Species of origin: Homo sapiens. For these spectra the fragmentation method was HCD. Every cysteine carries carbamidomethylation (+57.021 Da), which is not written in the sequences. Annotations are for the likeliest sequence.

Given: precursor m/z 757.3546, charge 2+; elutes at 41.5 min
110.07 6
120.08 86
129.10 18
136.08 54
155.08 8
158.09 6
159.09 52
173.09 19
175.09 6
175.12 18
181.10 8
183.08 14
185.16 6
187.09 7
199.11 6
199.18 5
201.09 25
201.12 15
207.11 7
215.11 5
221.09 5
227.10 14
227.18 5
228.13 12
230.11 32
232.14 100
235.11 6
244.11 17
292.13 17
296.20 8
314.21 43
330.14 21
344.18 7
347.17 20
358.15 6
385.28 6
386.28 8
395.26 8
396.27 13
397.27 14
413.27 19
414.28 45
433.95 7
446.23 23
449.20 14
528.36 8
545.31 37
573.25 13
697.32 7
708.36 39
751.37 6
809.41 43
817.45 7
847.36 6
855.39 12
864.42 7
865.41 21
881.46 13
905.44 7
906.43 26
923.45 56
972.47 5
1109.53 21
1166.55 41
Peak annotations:
120.08	imm(F)
136.08	imm(Y)
158.09	y1-NH3+
159.09	imm(W)
173.09	a2+
175.12	y1+
183.08	b2-H2O+
201.09	b2+
215.11	y2-NH3+
232.14	y2+
244.11	internal GW
330.14	b3-H2O+
347.17	y3+
358.15	internal GWN
446.23	y4+
545.31	y5+
573.25	b5-H2O+
708.36	y6+
809.41	y7+
905.44	y8-H2O+
906.43	y8-NH3+
923.45	y8+
1109.53	y9+
1166.55	y10+
Leading candidate: EAFGWNTYVVDGR
Conf.: 0.99
Elemental formula: C69H96N18O21 | Organism: Homo sapiens | Observed mass: 1512.695 Da